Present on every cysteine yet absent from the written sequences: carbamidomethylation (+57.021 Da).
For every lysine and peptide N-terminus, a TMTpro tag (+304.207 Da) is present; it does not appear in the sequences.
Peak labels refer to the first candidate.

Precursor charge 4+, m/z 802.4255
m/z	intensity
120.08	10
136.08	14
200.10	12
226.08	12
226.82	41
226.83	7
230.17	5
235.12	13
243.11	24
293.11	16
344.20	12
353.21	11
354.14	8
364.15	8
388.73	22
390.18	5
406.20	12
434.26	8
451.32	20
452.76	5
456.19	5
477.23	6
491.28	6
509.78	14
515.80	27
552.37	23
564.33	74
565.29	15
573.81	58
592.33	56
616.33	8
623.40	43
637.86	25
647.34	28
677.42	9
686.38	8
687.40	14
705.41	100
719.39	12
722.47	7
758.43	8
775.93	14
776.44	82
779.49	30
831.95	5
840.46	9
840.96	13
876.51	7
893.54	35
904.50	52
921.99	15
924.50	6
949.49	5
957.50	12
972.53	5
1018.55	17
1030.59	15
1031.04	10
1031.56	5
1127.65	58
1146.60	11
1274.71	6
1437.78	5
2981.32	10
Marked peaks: 451.32 y(1) +K; 552.37 y(2) +T; 623.40 y(3) +A; 722.47 y(4) +V; 779.49 y(5) +G; 893.54 y(6) +N; 1030.59 y(7) +H; 515.80 y(7)²⁺; 344.20 y(7)³⁺; 1127.65 y(8) +P; 564.33 y(8)²⁺; 1274.71 y(9) +F; 637.86 y(9)²⁺; 1437.78 y(10) +Y; 719.39 y(10)²⁺; 775.93 y(11)²⁺ +L; 840.46 y(12)²⁺ +E; 921.99 y(13)²⁺ +Y; 957.50 y(14)²⁺ +A; 1031.04 y(15)²⁺ +F; 434.26 b(1) +E; 491.28 b(2) +G; 592.33 b(3) +T; 705.41 b(4) +L; 776.44 b(5) +A; 904.50 b(6) +Q; 1018.55 b(7) +N; 1146.60 b(8) +Q; 876.51 y(6)-NH3; 687.40 b(4)-H2O; 758.43 b(5)-H2O; 677.42 a(4); 200.10 AQ internal; 235.12 PH internal; 243.11 QN internal; 293.11 YE internal; 364.15 AYE internal; 390.18 NQF internal; 406.20 YEL internal; 477.23 AYEL internal; 120.08 Imm-F; 136.08 Imm-Y; 840.96 y(12)²⁺ M+1
Proposed sequence: EGTLAQNQFAYELYFPHNGVATK
Conf.: secure
Modifications: only the fixed ones
Molecular formula: C135[13C]14H222N32[15N]4O42
Precursor error: +1.1 ppm
Matched intensity: 77%
Observed mass: 3205.673 Da
Residues whose order the peaks leave open: none

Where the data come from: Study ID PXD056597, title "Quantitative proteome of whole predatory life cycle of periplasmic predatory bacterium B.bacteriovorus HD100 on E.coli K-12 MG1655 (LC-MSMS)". Organism(s): Bdellovibrio bacteriovorus HD100. Proteolysis: trypsin. Instrument of acquisition: Orbitrap Fusion Lumos.